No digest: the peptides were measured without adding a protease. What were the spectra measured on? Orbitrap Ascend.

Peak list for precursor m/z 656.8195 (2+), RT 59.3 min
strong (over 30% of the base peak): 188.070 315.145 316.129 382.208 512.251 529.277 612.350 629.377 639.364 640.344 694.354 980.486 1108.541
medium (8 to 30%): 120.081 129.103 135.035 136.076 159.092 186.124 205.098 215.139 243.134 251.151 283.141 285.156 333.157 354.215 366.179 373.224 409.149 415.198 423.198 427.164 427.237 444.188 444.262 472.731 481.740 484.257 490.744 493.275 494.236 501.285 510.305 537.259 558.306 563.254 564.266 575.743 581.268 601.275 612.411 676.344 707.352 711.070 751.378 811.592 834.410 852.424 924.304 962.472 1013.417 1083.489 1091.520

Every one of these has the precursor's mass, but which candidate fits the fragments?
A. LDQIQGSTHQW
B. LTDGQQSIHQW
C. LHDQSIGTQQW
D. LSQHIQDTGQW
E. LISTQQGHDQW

C, LHDQSIGTQQW. b and y ions matched in the spectrum: 5 for A, 6 for B, 12 for C, 5 for D and 5 for E.

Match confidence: very high
Annotated peaks: 159.09 imm. W, 205.10 y1+, 251.15 b2+, 315.15 y2-H2O+, 316.13 y2-NH3+, 333.16 y2+, 366.18 b3+, 415.20 int(GTQQ), 444.19 y3-NH3+, 481.74 b9-H2O++, 490.74 b9++, 494.24 b4+, 563.25 b5-H2O+, 581.27 b5+, 601.28 y5-H2O+, 676.34 b6-H2O+, 694.35 b6+, 751.38 b7+, 834.41 b8-H2O+, 852.42 b8+, 962.47 b9-H2O+, 980.49 b9+, 1091.52 b10-NH3+, 1108.54 b10+